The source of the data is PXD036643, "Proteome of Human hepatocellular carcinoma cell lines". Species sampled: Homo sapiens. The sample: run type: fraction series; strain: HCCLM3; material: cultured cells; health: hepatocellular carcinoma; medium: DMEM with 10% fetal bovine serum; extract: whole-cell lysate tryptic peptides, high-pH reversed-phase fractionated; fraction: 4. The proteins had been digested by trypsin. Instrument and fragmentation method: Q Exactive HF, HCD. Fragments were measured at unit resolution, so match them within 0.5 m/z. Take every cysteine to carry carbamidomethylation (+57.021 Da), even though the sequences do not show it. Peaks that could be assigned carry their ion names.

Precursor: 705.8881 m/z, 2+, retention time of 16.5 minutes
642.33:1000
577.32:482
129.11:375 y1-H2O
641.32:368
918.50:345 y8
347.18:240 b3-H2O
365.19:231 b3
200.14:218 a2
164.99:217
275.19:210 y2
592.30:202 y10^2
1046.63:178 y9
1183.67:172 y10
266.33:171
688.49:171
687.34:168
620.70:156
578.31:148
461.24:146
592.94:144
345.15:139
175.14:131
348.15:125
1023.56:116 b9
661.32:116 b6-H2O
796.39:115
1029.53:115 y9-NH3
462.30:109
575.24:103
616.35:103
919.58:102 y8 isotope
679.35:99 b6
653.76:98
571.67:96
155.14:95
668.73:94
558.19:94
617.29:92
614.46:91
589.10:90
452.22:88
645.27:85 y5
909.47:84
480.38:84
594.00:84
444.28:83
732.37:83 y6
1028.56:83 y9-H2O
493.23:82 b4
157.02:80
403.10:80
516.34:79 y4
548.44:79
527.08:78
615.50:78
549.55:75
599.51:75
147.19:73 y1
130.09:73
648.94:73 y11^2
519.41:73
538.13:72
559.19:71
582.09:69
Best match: NIHQSVSEQIKK
Probability correct: 99%
Modified residues: none; Formula: C60H103N19O20; Theoretical neutral mass: 1409.7627 Da; Error: -0.7 ppm; Explained intensity: 35%; Taxon: Homo sapiens; Observed mass: 1409.762 Da; Stretches of unproven order: S5-V6